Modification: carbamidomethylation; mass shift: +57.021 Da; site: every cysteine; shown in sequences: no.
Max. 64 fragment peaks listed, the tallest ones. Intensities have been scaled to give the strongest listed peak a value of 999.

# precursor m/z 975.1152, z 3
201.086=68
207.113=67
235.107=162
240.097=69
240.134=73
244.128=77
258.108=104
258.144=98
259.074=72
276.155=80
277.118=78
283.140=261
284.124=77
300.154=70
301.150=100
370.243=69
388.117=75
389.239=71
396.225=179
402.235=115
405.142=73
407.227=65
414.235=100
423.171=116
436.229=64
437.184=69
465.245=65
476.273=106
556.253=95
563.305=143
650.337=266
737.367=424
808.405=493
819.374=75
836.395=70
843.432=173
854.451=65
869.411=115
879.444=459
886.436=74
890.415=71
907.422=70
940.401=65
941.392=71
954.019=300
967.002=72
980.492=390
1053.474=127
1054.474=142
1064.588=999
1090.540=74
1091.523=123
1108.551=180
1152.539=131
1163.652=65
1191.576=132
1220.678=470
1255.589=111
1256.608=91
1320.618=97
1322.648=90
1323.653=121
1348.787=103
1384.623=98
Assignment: EK(carb)LCYVALDFEQEM(ox)QTAASSSSLEK
Match confidence: 0.90
Alternatives: none in contention
Modified residues: carbamylation on K2 and oxidation on M14
Intensity explained: 52%
Bond coverage: 15 of 24
Measured neutral mass: 2922.324 Da
Residues whose order the peaks leave open: E1-K2, C4-V6, A7-Q12, E24-K25
Peak assignments: 808.405 -> y8 | 879.444 -> y9 | 737.367 -> y7 | 980.492 -> y10 | 650.337 -> y6 | 283.140 -> b2-18 | 1108.551 -> y11 | 396.225 -> b3-18 | 563.305 -> y5 | 1091.523 -> y11-17 | 423.171 -> int(CYV) | 1255.589 -> y12 | 476.273 -> y4 | 258.108 -> int(EQ) | 301.150 -> b2 | 414.235 -> b3 | 1384.623 -> y13 | 258.144 -> y2-18 | 556.253 -> b4-18 | 276.155 -> y2 | 277.118 -> int(FE) | 244.128 -> int(TAA) | 284.124 -> b2-17 | 819.374 -> b6-17 | 1090.540 -> y11-18 | 405.142 -> int(QEM(ox)) | 389.239 -> y3 | 890.415 -> b7-17 | 300.154 -> int(ALD) | 836.395 -> b6 | 240.097 -> int(EQ-18) | 437.184 -> int(LCY)

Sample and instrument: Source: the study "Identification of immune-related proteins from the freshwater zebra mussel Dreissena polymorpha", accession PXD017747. Organism(s): Dreissena polymorpha. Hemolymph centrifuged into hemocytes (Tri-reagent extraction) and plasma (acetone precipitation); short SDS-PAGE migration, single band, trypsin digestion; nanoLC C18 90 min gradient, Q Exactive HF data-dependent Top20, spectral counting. Digestion protease: trypsin. Data were collected on Q Exactive HF.